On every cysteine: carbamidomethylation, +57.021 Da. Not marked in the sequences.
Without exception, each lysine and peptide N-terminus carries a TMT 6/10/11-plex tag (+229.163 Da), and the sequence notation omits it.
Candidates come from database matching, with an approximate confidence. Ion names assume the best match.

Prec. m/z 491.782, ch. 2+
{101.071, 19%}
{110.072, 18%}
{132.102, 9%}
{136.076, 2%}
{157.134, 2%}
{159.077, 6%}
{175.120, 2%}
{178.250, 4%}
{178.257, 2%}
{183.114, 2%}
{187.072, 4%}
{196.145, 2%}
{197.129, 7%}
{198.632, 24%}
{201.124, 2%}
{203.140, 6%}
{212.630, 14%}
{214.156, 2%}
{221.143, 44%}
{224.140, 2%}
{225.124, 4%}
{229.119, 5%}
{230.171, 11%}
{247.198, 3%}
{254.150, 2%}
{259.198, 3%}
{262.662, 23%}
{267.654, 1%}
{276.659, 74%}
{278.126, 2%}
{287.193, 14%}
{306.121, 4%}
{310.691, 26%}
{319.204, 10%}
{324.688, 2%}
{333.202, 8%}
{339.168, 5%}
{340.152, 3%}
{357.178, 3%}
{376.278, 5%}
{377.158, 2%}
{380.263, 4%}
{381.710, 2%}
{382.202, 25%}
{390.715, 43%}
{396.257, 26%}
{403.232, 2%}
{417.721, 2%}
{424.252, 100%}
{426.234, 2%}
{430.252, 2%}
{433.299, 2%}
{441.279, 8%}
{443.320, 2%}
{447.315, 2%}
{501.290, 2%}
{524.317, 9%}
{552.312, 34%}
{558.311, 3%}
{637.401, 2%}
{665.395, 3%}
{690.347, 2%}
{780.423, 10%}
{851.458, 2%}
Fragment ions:
mz,ion
132.102,y1 +L
203.140,y2 +A
287.193,b1 +G
424.252,b2 +H
552.312,b3 +Q
665.395,b4 +L
333.202,b4(2+)
780.423,b5 +D
390.715,b5(2+)
851.458,b6 +A
426.234,b6(2+)
324.688,b4-NH3(2+)
381.710,b5-H2O(2+)
382.202,b5-NH3(2+)
417.721,b6-NH3(2+)
259.198,a1
396.257,a2
524.317,a3
637.401,a4
159.077,internal DA-CO
187.072,internal DA
201.124,internal LD-CO
229.119,internal LD
357.178,internal QLD
101.071,immonium Q
110.072,immonium H
230.171,tag ion
Potential peptides: {"GHQLDAL": "95%"}
Mods: only the fixed ones | Bonds covered: 6 of 6 | From protein: Dihydroxy-acid dehydratase (ilvD, B8FU95) | Residues: 107-113 | Peptide ends: one end was not made by the enzyme | Stretches of unproven order: none

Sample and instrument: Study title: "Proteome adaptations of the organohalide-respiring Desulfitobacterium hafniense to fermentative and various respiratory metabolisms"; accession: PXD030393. Organism(s): Desulfitobacterium hafniense DCB-2. Recorded for this sample: strain: DCB-2; material: cells; extract: OFF-Gel peptide fraction; fraction: 04. Digested with trypsin. The measurements used Orbitrap Fusion Lumos as the mass spectrometer and HCD for fragmentation.